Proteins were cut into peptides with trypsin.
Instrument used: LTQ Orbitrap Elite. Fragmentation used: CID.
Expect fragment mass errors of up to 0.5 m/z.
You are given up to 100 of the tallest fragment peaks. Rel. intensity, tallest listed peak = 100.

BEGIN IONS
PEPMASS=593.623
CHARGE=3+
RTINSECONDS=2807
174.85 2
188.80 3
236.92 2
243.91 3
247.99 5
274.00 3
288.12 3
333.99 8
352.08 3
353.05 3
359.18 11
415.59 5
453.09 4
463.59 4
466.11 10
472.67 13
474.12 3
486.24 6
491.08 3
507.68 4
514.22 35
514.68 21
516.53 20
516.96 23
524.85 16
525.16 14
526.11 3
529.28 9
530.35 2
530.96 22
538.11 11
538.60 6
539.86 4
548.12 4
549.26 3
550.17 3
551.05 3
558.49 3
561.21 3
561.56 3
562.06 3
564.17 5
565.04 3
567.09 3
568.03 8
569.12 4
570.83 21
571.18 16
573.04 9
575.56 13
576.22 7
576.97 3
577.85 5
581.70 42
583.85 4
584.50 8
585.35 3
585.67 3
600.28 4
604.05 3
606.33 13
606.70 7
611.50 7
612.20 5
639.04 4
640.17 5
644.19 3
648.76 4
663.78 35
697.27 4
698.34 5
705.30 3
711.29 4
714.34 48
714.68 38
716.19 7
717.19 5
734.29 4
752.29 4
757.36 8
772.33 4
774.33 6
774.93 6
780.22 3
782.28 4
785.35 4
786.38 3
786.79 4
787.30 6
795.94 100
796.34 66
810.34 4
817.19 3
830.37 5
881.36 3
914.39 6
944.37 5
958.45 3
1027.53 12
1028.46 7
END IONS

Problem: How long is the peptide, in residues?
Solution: A total of 16 residues.

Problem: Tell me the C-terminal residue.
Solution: Lysine, symbol K.

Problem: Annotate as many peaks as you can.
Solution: 352.08: b3 | 359.18: y3-H2O | 466.11: y8++ | 514.22: y9++ | 530.96: y14+++ | 570.83: y10++ | 606.33: y11++ | 663.78: y12++ | 714.34: y13++ | 752.29: b7 | 757.36: b14-H2O++ | 795.94: y14++ | 1027.53: y9 | 1028.46: y9 isotope

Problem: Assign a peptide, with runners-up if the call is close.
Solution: STYTDALPGYVHPETK
Certainty: 99%

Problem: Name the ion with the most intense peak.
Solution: The identity of the m/z 795.94 peak is y14++: the last 14 residues (YTDALPGYVHPETK), charge 2+.